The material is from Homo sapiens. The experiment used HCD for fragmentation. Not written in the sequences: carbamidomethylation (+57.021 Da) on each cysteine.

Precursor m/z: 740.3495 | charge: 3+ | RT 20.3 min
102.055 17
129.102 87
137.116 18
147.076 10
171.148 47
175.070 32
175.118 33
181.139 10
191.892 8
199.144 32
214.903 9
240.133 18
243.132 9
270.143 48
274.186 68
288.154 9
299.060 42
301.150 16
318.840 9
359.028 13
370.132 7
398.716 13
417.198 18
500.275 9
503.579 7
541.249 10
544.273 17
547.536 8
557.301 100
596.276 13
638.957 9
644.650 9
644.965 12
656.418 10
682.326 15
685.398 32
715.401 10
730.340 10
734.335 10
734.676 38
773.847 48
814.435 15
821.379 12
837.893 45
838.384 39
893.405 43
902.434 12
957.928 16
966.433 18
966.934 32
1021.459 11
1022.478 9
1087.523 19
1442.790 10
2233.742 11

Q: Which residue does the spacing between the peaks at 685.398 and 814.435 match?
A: The residue mass of glutamate (E) is 129.043, which matches the gap of 129.037.

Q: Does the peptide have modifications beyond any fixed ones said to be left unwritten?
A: None to report.

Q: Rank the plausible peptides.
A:
- SSIEQKSNEEGSEEKGPEVR: 0.99

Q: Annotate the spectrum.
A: immonium E = 102.055, a2 = 147.076, b2 = 175.070, y1 = 175.118, internal IE = 243.132, b3-H2O = 270.143, y2 = 274.186, b3 = 288.154, y7-H2O++ = 398.716, b4 = 417.198, y4 = 500.275, y10++ = 544.273, y5 = 557.301, y18+++ = 682.326, y6 = 685.398, y13++ = 730.340, p-H2O+++ = 734.335, p-NH3+++ = 734.676, y14++ = 773.847, y7 = 814.435, y15++ = 837.893, y16-NH3++ = 893.405, y17-NH3++ = 957.928, y17++ = 966.433, y17++ isotope = 966.934, y10 = 1087.523